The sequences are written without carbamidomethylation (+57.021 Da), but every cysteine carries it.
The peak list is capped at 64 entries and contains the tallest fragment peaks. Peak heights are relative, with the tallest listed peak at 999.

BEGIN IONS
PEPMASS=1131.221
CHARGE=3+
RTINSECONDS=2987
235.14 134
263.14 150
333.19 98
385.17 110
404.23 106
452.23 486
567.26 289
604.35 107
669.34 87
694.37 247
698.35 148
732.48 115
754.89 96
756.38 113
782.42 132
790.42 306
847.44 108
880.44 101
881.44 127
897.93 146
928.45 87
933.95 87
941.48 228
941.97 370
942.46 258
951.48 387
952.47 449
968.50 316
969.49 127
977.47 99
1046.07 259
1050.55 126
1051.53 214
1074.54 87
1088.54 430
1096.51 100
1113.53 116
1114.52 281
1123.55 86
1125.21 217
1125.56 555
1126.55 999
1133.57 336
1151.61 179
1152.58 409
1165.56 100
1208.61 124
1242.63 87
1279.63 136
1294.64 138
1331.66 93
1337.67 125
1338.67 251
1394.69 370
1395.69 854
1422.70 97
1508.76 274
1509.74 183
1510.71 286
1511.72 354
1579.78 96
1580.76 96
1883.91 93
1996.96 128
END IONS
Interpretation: YVLTGRYDSAPATDGSGTALGWTVAWKN(deam)NYR
P(correct): 0.95
Theoretical neutral mass: 3390.6269 Da; Bonds covered: 16 of 30; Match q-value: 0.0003; Source protein: Streptavidin (P22629); Residues: 78-108
Peak labels:
1126.55 → b10
1395.69 → b13
1125.56 → p-NH3^3+
452.23 → y3
952.47 → y7
1152.58 → y9
1511.72 → b14 isotope
968.50 → b8
790.42 → y13^2+
567.26 → y4
1510.71 → b14
1508.76 → y12
942.46 → b19^2+
1338.67 → y10
941.48 → y17^2+
1125.21 → p-H2O^3+
1051.53 → y8
263.14 → b2
698.35 → b13^2+
897.93 → b18-H2O^2+
1294.64 → b12
235.14 → a2
1996.96 → b20
881.44 → y6
1579.78 → y13
754.89 → y12^2+
1883.91 → b19
933.95 → b19-NH3^2+

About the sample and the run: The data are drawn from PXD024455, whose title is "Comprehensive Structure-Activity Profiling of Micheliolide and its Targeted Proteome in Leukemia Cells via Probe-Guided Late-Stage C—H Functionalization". Species sampled: Homo sapiens. The sample: strain: M9-ENL1; material: cell lysate; extract: neutravidin pull-down with biotinylated micheliolide probe. Peptides were produced with trypsin as the protease. The spectra come from Q Exactive Plus, and fragmentation was by HCD.